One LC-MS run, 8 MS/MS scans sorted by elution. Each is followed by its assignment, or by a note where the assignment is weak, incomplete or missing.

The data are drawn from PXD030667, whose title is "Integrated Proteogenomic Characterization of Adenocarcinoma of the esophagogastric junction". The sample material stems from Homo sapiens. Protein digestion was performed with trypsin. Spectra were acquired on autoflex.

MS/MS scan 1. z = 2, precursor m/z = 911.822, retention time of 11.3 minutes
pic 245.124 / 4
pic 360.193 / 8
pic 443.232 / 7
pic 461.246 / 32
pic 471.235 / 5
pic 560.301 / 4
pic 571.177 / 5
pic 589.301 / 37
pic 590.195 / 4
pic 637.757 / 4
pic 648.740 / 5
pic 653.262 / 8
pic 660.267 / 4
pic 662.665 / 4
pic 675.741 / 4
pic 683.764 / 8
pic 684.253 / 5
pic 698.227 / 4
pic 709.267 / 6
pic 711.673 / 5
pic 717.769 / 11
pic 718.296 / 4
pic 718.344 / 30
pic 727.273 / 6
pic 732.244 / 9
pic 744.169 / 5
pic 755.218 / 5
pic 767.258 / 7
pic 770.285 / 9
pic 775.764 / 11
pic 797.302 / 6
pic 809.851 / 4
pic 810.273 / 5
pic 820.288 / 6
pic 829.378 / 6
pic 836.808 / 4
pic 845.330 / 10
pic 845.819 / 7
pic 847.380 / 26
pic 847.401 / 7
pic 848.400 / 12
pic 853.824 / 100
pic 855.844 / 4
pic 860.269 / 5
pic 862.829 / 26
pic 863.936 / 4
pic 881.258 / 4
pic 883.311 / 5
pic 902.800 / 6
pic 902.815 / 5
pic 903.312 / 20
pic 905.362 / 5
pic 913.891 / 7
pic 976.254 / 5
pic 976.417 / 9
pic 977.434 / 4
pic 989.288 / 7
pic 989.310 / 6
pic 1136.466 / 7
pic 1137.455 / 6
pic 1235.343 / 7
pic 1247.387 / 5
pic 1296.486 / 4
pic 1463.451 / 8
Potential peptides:
1. GGASSS(ph)C(cam)C(cam)EEEQTQGR - 0.60
2. GGASS(ph)SC(cam)C(cam)EEEQTQGR - 0.35
3. GGAS(ph)SSC(cam)C(cam)EEEQTQGR - 0.05
These differ only in where the modification sits.
From protein: 18S rRNA aminocarboxypropyltransferase (TSR3, Q9UJK0)
Protein positions: 277-292
Ions assigned (top candidate):
- 360.193: y3
- 443.232: y4-H2O
- 461.246: y4
- 589.301: y5
- 648.740: y10 2+
- 718.344: y6
- 732.244: y11 2+
- 767.258: y12-NH3 2+
- 770.285: y13-H3PO4 2+
- 775.764: y12 2+
- 810.273: y13-H2O 2+
- 829.378: y7-H2O
- 847.380: y7
- 862.829: precursor-H3PO4 2+
- 883.311: y15 2+
- 902.815: precursor-H2O 2+
- 903.312: precursor-NH3 2+
- 976.254: b9
- 976.417: y8
- 1136.466: y9
- 1296.486: y10
- 1463.451: b13

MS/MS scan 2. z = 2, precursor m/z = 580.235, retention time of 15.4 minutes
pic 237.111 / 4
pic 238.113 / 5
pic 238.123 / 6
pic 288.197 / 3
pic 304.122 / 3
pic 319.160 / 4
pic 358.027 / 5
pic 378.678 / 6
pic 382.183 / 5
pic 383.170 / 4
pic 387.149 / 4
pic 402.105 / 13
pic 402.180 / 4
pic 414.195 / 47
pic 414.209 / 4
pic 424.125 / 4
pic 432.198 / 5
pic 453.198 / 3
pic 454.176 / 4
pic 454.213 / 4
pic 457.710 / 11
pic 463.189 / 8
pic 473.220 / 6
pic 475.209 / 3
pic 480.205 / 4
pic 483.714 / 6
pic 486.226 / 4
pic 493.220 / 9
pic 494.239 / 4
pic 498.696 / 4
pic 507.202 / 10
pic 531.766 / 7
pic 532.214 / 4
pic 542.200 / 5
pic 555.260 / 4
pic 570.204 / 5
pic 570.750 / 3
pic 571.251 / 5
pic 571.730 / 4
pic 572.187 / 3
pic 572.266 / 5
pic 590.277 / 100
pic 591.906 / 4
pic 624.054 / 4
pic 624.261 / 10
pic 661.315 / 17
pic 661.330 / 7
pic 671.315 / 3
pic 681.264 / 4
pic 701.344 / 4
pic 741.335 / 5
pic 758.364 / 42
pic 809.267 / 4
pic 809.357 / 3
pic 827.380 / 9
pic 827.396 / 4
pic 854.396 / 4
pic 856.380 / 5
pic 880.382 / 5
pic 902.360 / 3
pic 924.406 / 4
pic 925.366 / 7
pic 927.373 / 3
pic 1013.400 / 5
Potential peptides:
1. FSS(ph)PAPSSDGK - 0.99
Molecular formula: C46H71N12O21P
From protein: PHD finger protein 12 (PHF12, Q96QT6)
Protein positions: 689-699
Ions assigned:
- 238.113: y5-H2O 2+
- 319.160: y3
- 387.149: int(PSSD)
- 402.105: b3
- 414.195: y9-H3PO4 2+
- 454.176: y9-H2O 2+
- 457.710: y10-H3PO4 2+
- 463.189: y9 2+
- 475.209: y5-H2O
- 493.220: y5
- 542.200: a5
- 570.204: b5
- 571.730: precursor-NH3 2+
- 572.266: y6-H2O
- 590.277: y6
- 661.315: y7
- 741.335: y8-NH3
- 758.364: y8
- 827.396: y9-H3PO4
- 925.366: y9

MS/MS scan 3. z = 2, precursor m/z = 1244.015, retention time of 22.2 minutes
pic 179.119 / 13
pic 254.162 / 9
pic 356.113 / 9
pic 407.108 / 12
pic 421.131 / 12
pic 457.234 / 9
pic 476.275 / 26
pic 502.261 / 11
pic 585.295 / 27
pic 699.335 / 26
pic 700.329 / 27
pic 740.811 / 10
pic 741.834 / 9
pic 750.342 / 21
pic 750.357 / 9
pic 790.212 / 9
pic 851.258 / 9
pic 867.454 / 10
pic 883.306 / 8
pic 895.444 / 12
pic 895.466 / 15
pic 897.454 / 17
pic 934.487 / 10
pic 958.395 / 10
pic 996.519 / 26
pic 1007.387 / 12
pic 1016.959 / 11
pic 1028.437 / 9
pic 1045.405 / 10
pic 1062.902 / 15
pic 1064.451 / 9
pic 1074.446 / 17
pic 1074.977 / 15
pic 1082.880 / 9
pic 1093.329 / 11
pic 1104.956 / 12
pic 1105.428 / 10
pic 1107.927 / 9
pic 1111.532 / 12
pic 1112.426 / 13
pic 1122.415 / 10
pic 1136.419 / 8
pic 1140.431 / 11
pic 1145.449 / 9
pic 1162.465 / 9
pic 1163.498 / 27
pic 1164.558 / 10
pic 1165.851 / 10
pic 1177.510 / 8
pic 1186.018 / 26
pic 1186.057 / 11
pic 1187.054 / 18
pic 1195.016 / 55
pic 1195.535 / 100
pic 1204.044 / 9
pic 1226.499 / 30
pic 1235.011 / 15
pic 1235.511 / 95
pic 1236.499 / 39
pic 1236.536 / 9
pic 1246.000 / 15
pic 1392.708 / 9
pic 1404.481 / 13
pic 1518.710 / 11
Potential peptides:
1. RPTETNPVTS(ph)NSDEEC(cam)NETVK - 0.55
2. RPTETNPVTSNS(ph)DEEC(cam)NETVK - 0.30
These differ only in where the modification sits.
From protein: Transcriptional regulator ATRX (ATRX, P46100)
Protein positions: 666-686
Ions assigned (top candidate):
- 254.162: b2
- 476.275: y4
- 585.295: b5
- 699.335: b6
- 750.342: y6
- 895.466: b8
- 996.519: b9
- 1105.428: y9-H2O
- 1112.426: b19-H2O 2+
- 1162.465: b20-NH3 2+
- 1163.498: b10
- 1195.016: precursor-H3PO4 2+
- 1235.011: precursor-H2O 2+
- 1235.511: precursor-NH3 2+

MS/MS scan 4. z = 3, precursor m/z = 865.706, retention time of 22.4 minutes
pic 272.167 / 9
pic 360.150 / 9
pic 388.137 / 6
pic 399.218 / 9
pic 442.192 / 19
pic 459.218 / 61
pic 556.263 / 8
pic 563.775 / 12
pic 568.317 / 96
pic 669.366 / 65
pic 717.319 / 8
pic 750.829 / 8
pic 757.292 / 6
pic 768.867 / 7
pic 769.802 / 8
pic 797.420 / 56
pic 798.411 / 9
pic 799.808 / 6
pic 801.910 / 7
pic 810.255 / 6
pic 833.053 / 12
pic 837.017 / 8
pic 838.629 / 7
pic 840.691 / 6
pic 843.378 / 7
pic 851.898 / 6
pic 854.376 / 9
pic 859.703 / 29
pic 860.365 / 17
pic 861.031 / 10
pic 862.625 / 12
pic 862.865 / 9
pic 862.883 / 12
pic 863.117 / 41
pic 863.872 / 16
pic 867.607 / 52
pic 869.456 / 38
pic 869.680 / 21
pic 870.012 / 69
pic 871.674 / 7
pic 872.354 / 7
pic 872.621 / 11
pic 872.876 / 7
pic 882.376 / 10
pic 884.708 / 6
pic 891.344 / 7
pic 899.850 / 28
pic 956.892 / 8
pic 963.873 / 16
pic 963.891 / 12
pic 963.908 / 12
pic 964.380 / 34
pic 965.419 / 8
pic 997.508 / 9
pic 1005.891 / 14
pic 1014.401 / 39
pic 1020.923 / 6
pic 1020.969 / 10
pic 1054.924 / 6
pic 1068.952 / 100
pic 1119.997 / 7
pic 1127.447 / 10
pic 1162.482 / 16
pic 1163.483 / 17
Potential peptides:
1. SASNVPSGKS(ph)TDEEEEAQTPQAPR - 0.40
2. SASNVPS(ph)GKSTDEEEEAQTPQAPR - 0.35
3. SASNVPSGKST(ph)DEEEEAQTPQAPR - 0.15
These differ only in where the modification sits.
From protein: REST corepressor 3 (RCOR3, Q9P2K3)
Protein positions: 366-389
Ions assigned (top candidate):
- 272.167: y2
- 360.150: b4
- 399.218: y7 2+
- 442.192: b5-NH3
- 459.218: b5
- 556.263: b6
- 563.775: y10 2+
- 568.317: y5
- 669.366: y6
- 750.829: b15-H3PO4 2+
- 797.420: y7
- 799.808: b15 2+
- 833.053: precursor-H3PO4 3+
- 859.703: precursor-H2O 3+
- 891.344: b17-NH3 2+
- 899.850: b17 2+
- 963.891: b18 2+
- 965.419: b19-H3PO4 2+
- 997.508: y9
- 1005.891: b19-NH3 2+
- 1014.401: b19 2+
- 1068.952: y19 2+
- 1162.482: b22 2+

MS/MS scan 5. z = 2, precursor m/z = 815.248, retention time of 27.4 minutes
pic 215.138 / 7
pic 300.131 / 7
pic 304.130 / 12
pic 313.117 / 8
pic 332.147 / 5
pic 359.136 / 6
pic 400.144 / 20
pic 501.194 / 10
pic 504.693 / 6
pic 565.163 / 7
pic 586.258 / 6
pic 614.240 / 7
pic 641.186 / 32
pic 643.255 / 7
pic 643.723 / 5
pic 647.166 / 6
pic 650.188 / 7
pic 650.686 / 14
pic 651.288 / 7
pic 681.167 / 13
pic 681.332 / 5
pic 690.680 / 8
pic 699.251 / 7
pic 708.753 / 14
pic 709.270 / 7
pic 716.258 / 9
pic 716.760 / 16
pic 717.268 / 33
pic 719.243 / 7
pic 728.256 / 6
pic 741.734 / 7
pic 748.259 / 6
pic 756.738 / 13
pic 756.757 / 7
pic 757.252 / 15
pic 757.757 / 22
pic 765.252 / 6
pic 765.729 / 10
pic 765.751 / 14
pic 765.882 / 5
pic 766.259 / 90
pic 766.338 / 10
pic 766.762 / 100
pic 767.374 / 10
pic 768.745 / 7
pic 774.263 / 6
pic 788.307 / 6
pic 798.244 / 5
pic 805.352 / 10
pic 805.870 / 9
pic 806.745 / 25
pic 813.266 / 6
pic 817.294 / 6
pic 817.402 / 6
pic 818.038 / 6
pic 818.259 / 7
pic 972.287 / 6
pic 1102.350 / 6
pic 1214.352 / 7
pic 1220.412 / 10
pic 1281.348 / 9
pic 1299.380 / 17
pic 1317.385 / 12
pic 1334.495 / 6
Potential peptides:
1. MGGAGGEGS(ph)DDDTSLT(ph) - 0.20
2. MGGAGGEGS(ph)DDDTS(ph)LT - 0.20
3. MGGAGGEGS(ph)DDDT(ph)SLT - 0.15
These differ only in where the modification sits.
Ions assigned (top candidate):
- 215.138: y2-H3PO4
- 313.117: y2
- 400.144: y3
- 501.194: y4
- 766.259: precursor-H3PO4 2+
- 766.762: precursor-H3PO4 2+ M+1
- 806.745: precursor-NH3 2+
- 1299.380: b14-H2O
- 1317.385: b14

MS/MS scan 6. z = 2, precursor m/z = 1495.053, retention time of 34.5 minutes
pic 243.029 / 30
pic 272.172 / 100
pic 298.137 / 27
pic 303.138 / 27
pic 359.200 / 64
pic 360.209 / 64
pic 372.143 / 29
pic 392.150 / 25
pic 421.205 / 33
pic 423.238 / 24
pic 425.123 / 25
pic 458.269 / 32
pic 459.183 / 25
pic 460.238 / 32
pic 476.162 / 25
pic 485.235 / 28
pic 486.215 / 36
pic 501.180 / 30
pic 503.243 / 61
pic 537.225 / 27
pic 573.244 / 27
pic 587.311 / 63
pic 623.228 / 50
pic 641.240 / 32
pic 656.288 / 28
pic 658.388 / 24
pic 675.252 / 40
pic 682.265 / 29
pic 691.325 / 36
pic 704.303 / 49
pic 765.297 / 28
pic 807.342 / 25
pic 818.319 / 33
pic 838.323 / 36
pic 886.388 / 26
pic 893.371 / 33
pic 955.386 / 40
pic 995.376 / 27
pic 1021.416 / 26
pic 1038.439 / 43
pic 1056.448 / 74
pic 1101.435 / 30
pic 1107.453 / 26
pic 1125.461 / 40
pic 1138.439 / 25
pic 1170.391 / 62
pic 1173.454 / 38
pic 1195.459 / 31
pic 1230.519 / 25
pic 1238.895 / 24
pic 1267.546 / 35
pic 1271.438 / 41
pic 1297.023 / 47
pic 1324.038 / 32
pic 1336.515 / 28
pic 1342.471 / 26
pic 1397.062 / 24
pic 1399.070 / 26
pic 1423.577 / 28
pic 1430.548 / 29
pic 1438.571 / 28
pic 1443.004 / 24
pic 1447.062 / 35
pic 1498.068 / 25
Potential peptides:
1. SISQSSTDSYSSAASYTDS(ph)S(ph)DDEVSPR - 0.25
2. SISQSSTDSYSSAAS(ph)YTDSS(ph)DDEVSPR - 0.20
3. SISQSSTDSYSSAASYT(ph)DSS(ph)DDEVSPR - 0.15
4. SISQSSTDSYSSAASY(ph)TDSS(ph)DDEVSPR - 0.05
These differ only in where the modification sits.
Ions assigned (top candidate):
- 272.172: y2
- 359.200: y3
- 458.269: y4
- 485.235: b5-H2O
- 486.215: b5-NH3
- 503.243: b5
- 573.244: b6-NH3
- 587.311: y5
- 691.325: b7
- 886.388: y8-H3PO4
- 893.371: b9
- 1038.439: b10-H2O
- 1056.448: b10
- 1125.461: b11-H2O
- 1230.519: b12
- 1342.471: y24-H2O 2+
- 1443.004: y26-NH3 2+

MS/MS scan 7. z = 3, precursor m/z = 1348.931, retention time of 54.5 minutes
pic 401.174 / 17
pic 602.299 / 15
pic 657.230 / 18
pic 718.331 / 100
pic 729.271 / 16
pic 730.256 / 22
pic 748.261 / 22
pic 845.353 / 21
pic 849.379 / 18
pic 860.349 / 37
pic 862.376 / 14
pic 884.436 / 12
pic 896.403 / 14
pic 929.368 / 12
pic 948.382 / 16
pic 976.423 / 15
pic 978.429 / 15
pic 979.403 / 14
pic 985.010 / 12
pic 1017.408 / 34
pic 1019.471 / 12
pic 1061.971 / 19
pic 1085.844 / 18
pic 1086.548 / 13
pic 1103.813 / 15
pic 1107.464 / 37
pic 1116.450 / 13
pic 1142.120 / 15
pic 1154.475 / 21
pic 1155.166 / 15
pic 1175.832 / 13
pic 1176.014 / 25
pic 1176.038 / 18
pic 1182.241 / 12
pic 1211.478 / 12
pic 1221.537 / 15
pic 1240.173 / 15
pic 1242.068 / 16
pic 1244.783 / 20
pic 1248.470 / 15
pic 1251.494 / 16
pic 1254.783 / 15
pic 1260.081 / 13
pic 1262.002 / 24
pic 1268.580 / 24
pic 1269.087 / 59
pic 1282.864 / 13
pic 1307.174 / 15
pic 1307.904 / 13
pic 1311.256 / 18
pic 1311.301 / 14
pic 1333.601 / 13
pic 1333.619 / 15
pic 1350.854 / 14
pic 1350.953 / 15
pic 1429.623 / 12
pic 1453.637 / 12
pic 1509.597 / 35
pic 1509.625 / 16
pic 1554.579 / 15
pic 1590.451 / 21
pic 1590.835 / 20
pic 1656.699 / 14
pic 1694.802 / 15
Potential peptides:
1. NQMGDSNISSPGLQPSTQLSNLGS(ph)TETLEEMPSGSQDK - 0.15
2. NQMGDSNISS(ph)PGLQPSTQLSNLGSTETLEEMPSGSQDK - 0.15
3. NQMGDSNISSPGLQPSTQLSNLGST(ph)ETLEEMPSGSQDK - 0.10
4. NQMGDSNISSPGLQPSTQLSNLGSTET(ph)LEEMPSGSQDK - 0.05
These differ only in where the modification sits.
Ions assigned (top candidate):
- 718.331: y7
- 729.271: b7-H2O
- 730.256: b7-NH3
- 849.379: y8
- 860.349: b8
- 929.368: b9-H2O
- 978.429: y9
- 1017.408: b10-NH3
- 1107.464: y10
- 1429.623: b14

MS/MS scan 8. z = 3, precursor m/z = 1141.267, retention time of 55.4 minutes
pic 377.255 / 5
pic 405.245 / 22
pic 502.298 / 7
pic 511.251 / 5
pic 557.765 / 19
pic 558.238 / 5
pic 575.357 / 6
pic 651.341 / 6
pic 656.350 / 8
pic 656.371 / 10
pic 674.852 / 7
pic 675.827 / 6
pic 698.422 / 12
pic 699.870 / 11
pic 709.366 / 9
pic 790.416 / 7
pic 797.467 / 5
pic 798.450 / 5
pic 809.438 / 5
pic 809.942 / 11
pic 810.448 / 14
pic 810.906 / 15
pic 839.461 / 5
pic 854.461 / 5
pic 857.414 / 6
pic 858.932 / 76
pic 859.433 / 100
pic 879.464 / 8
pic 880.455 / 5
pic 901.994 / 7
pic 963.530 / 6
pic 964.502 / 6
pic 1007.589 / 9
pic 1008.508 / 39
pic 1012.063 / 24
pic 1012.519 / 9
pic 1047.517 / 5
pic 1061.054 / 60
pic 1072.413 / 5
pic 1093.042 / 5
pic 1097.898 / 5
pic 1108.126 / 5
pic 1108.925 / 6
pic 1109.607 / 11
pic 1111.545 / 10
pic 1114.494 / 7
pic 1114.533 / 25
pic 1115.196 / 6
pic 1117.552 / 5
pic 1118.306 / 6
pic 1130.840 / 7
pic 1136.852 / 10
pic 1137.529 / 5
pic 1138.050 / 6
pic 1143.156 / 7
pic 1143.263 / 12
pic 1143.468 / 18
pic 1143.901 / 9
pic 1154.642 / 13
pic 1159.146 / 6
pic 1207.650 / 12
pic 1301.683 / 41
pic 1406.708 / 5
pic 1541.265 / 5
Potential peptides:
1. AQHLSATVAEPPVPPPLPPPTPLPPPS(ph)PPSEVK - 0.85
Molecular formula: C156H246N37O47P
From protein: Zinc finger protein 526 (ZNF526, Q8TF50)
Protein positions: 161-193
Ions assigned:
- 502.298: int(PPPLP)
- 557.765: y10 2+
- 651.341: b13 2+
- 656.371: y6
- 699.870: b14 2+
- 709.366: b7
- 790.416: b8-H2O
- 809.942: y16-H3PO4 2+
- 810.448: y16-H3PO4 2+ M+1
- 858.932: y16 2+
- 859.433: y16 2+ M+1
- 879.464: b9
- 901.994: b18 2+
- 963.530: y19-H3PO4 2+
- 1008.508: b10
- 1012.063: y20-H3PO4 2+
- 1012.519: y19 2+
- 1061.054: y20 2+
- 1114.533: y10
- 1154.642: b23 2+
- 1207.650: y23 2+
- 1301.683: b13